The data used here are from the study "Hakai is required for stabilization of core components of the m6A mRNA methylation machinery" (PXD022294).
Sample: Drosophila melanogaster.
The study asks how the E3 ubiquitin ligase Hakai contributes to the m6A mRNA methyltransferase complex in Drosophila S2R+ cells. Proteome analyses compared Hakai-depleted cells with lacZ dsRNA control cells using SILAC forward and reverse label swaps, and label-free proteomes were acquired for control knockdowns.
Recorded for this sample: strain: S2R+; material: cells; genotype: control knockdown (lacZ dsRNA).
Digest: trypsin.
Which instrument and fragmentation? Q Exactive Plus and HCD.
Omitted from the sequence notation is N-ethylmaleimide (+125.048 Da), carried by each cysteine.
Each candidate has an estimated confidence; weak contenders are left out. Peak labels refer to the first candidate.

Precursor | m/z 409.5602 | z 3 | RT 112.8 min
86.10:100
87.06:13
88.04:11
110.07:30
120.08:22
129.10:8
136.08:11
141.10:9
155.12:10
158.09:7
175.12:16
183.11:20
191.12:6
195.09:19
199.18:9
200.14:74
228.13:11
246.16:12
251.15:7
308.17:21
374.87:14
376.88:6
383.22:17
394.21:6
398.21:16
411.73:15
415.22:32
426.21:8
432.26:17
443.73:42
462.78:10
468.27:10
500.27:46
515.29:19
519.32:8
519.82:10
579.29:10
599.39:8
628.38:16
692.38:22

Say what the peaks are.
y1 +R = 175.12, y2 +A = 246.16, y4 +SV = 432.26, y5 +M(+15.99) = 579.29, y6 +L = 692.38, y7^2 +H = 415.22, y8^2 +G = 443.73, y9^2 +L = 500.27, b2 +NL = 228.13, b7^2 = 398.21, y1-NH3 = 158.09, y5-CH4SO = 515.29, y6-CH4SO = 628.38, y7-CH4SO^2 = 383.22, y8-CH4SO^2 = 411.73, y9-CH4SO^2 = 468.27, a1 = 87.06, a2 = 200.14, GH internal = 195.09, HL internal = 251.15, LGH internal = 308.17, imm L/I = 86.10, imm H = 110.07

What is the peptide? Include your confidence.
#1 NLLGHLM(+15.99)SVAR - 0.99

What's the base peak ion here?
You are looking at imm L/I at m/z 86.10, which corresponds to the immonium ion of leucine or isoleucine.

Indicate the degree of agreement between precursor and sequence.
The error is -1.1 ppm relative to the theoretical m/z of 409.5607.

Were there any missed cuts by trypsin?
No.

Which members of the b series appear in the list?
b2 and b7.